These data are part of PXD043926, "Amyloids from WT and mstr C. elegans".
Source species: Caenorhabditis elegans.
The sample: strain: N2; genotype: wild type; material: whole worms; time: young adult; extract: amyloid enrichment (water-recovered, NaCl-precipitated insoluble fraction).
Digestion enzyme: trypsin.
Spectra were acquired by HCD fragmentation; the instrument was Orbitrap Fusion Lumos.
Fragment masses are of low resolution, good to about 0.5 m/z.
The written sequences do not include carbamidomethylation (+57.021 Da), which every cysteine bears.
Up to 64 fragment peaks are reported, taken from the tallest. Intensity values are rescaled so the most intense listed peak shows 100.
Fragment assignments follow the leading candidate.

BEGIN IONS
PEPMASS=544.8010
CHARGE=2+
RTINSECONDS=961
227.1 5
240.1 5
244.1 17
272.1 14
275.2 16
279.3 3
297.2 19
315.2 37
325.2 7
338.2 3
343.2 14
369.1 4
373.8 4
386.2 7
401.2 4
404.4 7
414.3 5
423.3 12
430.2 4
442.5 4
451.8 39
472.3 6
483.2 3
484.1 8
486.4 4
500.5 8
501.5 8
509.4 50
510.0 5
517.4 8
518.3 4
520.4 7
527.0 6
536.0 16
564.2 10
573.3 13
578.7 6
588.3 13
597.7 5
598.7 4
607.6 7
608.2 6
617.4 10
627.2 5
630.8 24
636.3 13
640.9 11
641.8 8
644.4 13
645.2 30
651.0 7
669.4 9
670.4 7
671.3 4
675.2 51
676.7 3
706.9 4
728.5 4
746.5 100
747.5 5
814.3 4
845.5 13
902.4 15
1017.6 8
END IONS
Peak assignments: 275.2 is y2, 404.4 is y3, 517.4 is y4, 588.3 is y5, 338.2 is y6(2+), 746.5 is y7, 373.8 is y7(2+), 845.5 is y8, 423.3 is y8(2+), 902.4 is y9, 451.8 is y9(2+), 1017.6 is y10, 509.4 is y10(2+), 244.1 is b3, 343.2 is b4, 414.3 is b5, 814.3 is b9, 728.5 is y7-H2O, 227.1 is b3-NH3, 325.2 is b4-H2O, 483.2 is b6-H2O, 315.2 is a4, 536.0 is p-H2O(2+), 747.5 is y7 M+1
ID: AN(+0.98)GVASALEKK - 0.99
PTMs: deamidation on N2
Elemental formula: C46H81N13O17
Theoretical neutral mass: 1087.5873 Da
Error: +0.1 ppm
Bond coverage: 9 of 10
Source protein: Myosin-4 (unc-54, P02566)
Neutral mass: 1087.587 Da